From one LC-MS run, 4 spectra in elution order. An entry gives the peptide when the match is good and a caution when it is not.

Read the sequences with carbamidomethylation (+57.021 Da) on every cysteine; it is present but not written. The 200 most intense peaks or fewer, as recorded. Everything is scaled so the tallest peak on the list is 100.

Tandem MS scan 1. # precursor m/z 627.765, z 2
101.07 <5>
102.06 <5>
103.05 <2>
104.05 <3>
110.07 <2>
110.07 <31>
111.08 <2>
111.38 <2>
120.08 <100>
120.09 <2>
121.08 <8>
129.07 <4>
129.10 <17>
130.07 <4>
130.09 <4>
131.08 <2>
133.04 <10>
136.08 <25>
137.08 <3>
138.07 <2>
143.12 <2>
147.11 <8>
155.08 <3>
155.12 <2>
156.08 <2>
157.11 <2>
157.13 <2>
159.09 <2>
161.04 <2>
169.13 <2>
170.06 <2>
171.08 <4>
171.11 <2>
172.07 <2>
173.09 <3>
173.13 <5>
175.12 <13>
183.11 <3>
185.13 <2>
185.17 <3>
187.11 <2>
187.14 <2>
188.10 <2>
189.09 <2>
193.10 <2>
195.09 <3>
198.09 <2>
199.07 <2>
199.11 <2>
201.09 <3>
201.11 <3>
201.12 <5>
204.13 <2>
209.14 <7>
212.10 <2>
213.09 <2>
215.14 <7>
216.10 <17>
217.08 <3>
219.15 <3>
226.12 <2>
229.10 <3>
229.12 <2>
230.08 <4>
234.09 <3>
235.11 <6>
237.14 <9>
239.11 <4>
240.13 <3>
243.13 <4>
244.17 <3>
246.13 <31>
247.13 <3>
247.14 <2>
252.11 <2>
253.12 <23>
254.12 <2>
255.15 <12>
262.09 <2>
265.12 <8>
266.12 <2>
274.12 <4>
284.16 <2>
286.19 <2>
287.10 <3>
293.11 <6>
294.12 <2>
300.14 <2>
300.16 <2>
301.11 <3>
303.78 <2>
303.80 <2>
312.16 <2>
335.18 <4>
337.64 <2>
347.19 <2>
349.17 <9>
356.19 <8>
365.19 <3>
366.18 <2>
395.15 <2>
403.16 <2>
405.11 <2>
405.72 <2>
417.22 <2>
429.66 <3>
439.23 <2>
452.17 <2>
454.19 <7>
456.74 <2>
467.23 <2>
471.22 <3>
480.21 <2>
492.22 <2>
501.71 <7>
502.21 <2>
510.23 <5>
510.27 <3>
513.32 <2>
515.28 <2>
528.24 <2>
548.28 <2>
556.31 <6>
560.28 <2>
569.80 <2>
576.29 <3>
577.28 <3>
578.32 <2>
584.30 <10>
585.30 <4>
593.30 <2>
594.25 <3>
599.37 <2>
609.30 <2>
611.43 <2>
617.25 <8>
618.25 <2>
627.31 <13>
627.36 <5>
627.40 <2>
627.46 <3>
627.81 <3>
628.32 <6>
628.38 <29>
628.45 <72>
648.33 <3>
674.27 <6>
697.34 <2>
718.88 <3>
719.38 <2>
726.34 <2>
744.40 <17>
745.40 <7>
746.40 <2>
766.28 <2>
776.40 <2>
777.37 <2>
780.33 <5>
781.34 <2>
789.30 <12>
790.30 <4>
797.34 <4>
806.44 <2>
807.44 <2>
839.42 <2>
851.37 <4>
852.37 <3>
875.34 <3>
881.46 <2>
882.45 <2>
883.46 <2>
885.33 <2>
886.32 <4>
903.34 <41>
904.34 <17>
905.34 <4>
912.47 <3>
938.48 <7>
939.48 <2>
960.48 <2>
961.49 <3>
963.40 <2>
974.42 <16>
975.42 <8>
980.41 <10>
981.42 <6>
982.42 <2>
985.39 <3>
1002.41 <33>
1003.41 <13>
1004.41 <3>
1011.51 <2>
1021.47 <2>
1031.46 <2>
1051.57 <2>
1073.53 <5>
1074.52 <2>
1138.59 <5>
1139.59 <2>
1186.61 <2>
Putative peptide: CIEAWNDSMK as its M+1 isotope
Confidence in the match: more likely than not
Fragment annotation: [(147.11, "y1 +K"), (365.19, "y3 +SM"), (480.21, "y4 +D"), (594.25, "y5 +N"), (780.33, "y6 +W"), (851.37, "y7 +A"), (980.41, "y8 +E"), (274.12, "b2 +CI"), (403.16, "b3 +E"), (129.10, "y1-18"), (130.09, "y1-17"), (133.04, "a1"), (246.13, "a2"), (102.06, "immonium E"), (104.05, "immonium M"), (159.09, "immonium W"), (247.13, "a2+i"), (781.34, "y6+i"), (852.37, "y7+i"), (981.42, "y8+i"), (982.42, "y8+2i")]

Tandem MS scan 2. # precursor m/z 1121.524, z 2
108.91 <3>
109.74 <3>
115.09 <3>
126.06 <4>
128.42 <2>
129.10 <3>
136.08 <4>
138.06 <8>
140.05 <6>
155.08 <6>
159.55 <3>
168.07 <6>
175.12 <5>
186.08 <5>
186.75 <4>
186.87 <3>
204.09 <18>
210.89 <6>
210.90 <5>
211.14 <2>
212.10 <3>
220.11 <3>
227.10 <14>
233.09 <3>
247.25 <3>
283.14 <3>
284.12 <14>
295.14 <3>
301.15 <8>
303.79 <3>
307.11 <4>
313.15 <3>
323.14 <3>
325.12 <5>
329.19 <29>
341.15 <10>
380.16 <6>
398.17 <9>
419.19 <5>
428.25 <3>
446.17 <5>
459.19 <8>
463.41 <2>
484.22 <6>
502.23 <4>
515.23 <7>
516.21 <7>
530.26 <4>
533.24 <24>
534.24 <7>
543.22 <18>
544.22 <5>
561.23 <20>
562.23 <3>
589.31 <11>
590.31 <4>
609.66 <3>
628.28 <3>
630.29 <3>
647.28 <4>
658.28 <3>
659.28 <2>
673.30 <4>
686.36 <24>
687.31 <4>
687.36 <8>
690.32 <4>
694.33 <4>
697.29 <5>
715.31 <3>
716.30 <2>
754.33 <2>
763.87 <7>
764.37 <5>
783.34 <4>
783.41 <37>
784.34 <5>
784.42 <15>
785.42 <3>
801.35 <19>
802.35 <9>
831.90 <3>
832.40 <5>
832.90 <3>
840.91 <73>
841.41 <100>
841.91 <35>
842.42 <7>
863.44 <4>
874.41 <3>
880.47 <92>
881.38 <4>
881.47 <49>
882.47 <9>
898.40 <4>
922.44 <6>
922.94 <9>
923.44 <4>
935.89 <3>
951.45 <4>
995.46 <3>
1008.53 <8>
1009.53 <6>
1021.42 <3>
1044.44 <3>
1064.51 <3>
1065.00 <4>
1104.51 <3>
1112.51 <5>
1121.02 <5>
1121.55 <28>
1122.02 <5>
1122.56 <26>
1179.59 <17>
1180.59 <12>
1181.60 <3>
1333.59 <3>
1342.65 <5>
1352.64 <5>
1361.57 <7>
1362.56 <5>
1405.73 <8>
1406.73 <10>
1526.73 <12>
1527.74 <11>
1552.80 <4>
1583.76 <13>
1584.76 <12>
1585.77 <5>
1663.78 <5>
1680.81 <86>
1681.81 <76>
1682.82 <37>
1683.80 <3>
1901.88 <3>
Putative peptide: GGPEGYPGPSYGNQPPPPYPGR as its M+1 isotope
Confidence in the match: almost certain
Fragment annotation: [(175.12, "y1 +R"), (329.19, "y3 +PG"), (589.31, "y5 +PY"), (686.36, "y6 +P"), (783.41, "y7 +P"), (880.47, "y8 +P"), (1008.53, "y9 +Q"), (1179.59, "y11 +GN"), (1342.65, "y12 +Y"), (1526.73, "y14 +PS"), (763.87, "y14(2+)"), (1583.76, "y15 +G"), (1680.81, "y16 +P"), (840.91, "y16(2+)"), (922.44, "y17(2+) +Y"), (212.10, "b3 +GGP"), (341.15, "b4 +E"), (398.17, "b5 +G"), (561.23, "b6 +Y"), (658.28, "b7 +P"), (715.31, "b8 +G"), (1361.57, "b14"), (863.44, "y8-17"), (1663.78, "y16-17"), (831.90, "y16-18(2+)"), (832.40, "y16-17(2+)"), (323.14, "b4-18"), (380.16, "b5-18"), (543.22, "b6-18"), (697.29, "b8-18"), (881.38, "b10-18"), (1044.44, "b11-18"), (313.15, "a4"), (533.24, "a6"), (630.29, "a7"), (687.31, "a8"), (1333.59, "a14"), (1112.51, "p-17(2+)"), (1121.02, "p(2+)"), (155.08, "internal GP"), (227.10, "internal PE"), (284.12, "internal GPE"), (502.23, "internal PGPSY"), (647.28, "internal PSYGNQ"), (136.08, "immonium Y"), (534.24, "a6+i"), (544.22, "b6-18+i"), (562.23, "b6+i"), (590.31, "y5+i"), (659.28, "b7+i"), (687.36, "y6+i"), (716.30, "b8+i"), (764.37, "y14(2+)+i"), (784.42, "y7+i"), (785.42, "y7+2i"), (832.90, "y16-17(2+)+i"), (841.41, "y16(2+)+i"), (841.91, "y16(2+)+2i"), (842.42, "y16(2+)+3i"), (881.47, "y8+i"), (882.47, "y8+2i"), (922.94, "y17(2+)+i"), (923.44, "y17(2+)+2i"), (1009.53, "y9+i"), (1180.59, "y11+i"), (1181.60, "y11+2i"), (1527.74, "y14+i"), (1584.76, "y15+i"), (1585.77, "y15+2i"), (1681.81, "y16+i"), (1682.82, "y16+2i")]

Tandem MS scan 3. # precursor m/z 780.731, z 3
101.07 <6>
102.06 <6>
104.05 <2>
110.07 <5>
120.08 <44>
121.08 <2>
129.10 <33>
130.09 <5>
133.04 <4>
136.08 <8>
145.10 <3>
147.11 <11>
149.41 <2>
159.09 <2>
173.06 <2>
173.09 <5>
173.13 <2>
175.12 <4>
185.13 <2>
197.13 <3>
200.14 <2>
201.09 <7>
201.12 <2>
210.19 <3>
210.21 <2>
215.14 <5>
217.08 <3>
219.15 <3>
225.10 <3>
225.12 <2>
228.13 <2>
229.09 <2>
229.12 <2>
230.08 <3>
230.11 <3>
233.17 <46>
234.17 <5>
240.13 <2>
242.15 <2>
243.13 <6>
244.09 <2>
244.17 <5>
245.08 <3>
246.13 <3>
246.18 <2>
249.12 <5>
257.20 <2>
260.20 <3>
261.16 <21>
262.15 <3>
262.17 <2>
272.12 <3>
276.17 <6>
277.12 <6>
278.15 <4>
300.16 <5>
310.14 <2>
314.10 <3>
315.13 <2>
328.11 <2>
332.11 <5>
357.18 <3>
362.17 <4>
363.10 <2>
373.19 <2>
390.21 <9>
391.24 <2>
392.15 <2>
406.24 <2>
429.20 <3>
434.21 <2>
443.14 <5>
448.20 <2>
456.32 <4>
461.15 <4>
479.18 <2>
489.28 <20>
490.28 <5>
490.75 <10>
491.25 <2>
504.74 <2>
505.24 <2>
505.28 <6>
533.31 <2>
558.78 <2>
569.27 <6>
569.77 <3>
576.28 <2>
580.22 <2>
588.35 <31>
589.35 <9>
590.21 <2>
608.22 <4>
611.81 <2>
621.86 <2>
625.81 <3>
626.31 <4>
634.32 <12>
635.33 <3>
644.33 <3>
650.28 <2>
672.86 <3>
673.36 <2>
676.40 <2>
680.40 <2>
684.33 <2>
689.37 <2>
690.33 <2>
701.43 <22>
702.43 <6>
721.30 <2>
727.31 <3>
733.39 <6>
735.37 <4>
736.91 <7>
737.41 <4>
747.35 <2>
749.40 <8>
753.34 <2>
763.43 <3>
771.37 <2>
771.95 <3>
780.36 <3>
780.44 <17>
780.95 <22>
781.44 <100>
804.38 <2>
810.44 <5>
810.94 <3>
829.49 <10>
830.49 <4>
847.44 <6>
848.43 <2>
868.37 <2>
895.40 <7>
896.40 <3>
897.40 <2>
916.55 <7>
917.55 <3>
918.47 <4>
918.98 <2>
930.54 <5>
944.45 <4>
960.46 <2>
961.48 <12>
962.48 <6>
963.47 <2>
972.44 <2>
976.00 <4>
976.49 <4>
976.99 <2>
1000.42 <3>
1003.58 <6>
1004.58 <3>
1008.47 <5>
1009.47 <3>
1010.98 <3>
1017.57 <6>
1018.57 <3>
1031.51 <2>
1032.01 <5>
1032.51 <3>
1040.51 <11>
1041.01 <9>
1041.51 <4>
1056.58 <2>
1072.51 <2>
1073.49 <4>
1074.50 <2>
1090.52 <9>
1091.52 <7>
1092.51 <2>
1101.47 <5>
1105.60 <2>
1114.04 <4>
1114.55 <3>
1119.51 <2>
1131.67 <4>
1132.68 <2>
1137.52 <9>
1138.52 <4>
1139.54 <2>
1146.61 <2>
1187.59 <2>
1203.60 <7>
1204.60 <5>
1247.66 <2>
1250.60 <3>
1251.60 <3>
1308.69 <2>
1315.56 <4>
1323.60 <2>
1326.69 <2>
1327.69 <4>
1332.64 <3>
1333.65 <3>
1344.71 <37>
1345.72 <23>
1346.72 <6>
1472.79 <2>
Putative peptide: none found

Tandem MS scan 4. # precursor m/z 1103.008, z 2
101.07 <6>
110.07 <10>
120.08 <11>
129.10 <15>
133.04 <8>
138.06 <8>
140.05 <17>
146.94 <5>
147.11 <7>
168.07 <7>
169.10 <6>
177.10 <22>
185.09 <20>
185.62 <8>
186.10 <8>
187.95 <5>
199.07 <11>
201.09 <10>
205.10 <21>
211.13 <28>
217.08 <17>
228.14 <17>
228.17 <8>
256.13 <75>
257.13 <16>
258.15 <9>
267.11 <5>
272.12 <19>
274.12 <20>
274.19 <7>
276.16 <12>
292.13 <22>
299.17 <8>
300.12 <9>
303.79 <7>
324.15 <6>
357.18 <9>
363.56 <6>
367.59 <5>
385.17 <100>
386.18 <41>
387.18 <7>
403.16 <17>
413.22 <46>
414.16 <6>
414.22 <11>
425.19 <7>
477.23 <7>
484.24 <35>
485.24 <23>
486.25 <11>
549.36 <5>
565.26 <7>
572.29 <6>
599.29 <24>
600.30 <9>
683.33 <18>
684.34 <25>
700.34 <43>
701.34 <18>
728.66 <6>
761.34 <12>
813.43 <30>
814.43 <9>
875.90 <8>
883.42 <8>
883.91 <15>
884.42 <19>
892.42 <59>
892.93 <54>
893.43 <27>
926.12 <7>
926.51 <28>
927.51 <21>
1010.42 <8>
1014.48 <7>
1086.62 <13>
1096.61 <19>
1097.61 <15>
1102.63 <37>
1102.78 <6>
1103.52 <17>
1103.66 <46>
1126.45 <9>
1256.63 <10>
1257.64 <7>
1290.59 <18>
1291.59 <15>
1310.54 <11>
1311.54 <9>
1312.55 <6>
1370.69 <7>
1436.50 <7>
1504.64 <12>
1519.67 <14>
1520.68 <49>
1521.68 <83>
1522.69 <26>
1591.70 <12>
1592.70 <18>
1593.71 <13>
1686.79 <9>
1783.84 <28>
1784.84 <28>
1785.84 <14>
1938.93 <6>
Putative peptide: GFSEPSDNNCGILLTWHEK as its M+1 isotope
Confidence in the match: almost certain
Fragment annotation: [(147.11, "y1 +K"), (276.16, "y2 +E"), (413.22, "y3 +H"), (599.29, "y4 +W"), (700.34, "y5 +T"), (813.43, "y6 +L"), (926.51, "y7 +L"), (1096.61, "y9 +GI"), (1256.63, "y10 +C"), (1370.69, "y11 +N"), (1686.79, "y14 +SDN"), (1783.84, "y15 +P"), (892.42, "y15(2+)"), (205.10, "b2 +GF"), (292.13, "b3 +S"), (129.10, "y1-18"), (258.15, "y2-18"), (883.42, "y15-18(2+)"), (883.91, "y15-17(2+)"), (274.12, "b3-18"), (403.16, "b4-18"), (177.10, "a2"), (300.12, "internal PSD"), (425.19, "internal TWH"), (110.07, "immonium H"), (120.08, "immonium F"), (133.04, "immonium C(cam)"), (414.22, "y3+i"), (600.30, "y4+i"), (701.34, "y5+i"), (814.43, "y6+i"), (884.42, "y15-17(2+)+i"), (892.93, "y15(2+)+i"), (893.43, "y15(2+)+2i"), (927.51, "y7+i"), (1097.61, "y9+i"), (1257.64, "y10+i"), (1784.84, "y15+i"), (1785.84, "y15+2i")]

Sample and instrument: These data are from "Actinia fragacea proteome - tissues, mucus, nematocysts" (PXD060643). Sample: Actinia fragacea. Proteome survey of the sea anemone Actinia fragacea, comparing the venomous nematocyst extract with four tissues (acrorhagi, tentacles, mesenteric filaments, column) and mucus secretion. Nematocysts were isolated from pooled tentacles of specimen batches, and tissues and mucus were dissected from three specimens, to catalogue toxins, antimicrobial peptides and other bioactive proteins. Digestion was done with trypsin. MS/MS on Q Exactive HF, fragmentation by HCD.